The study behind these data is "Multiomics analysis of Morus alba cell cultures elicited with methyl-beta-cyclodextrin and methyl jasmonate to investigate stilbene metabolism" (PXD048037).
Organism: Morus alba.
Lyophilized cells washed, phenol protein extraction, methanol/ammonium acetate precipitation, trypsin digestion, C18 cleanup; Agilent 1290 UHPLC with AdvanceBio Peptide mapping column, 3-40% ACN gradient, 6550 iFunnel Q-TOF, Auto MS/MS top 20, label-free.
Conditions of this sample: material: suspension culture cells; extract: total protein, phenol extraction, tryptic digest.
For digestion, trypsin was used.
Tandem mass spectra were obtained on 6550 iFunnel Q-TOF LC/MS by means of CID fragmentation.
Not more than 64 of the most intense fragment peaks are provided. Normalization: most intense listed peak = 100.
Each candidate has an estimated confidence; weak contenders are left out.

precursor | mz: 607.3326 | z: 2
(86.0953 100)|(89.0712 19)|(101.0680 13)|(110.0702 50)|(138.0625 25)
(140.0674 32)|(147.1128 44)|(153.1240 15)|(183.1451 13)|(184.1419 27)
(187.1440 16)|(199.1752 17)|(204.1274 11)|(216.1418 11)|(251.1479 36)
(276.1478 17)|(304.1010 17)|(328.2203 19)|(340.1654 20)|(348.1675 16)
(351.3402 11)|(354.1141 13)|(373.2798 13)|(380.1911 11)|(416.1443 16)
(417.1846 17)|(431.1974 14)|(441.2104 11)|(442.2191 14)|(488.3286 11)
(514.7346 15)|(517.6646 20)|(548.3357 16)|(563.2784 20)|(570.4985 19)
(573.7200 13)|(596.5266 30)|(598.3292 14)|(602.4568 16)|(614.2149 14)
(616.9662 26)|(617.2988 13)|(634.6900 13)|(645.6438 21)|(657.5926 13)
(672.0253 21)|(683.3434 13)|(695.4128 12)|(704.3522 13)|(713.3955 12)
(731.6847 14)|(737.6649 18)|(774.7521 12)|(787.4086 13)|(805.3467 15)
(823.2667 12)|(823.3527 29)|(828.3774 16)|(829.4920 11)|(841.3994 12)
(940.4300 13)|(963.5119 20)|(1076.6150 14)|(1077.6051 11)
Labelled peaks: 86.10 immonium L/I, 110.07 immonium H, 147.11 y1, 251.15 b2, 373.28 y3, 598.33 p-H2O^2+, 841.40 b8, 963.51 y9, 1076.62 y10
Call: HLSSMGLDLIK (fairly confident, 90%)
PTMs: none
Formula: C53H92N14O16S
Calculated monoisotopic mass: 1212.6536 Da
Explained intensity: 25%
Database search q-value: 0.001
Protein match: T-complex protein 1 subunit alpha (L484_021782, W9R3R8)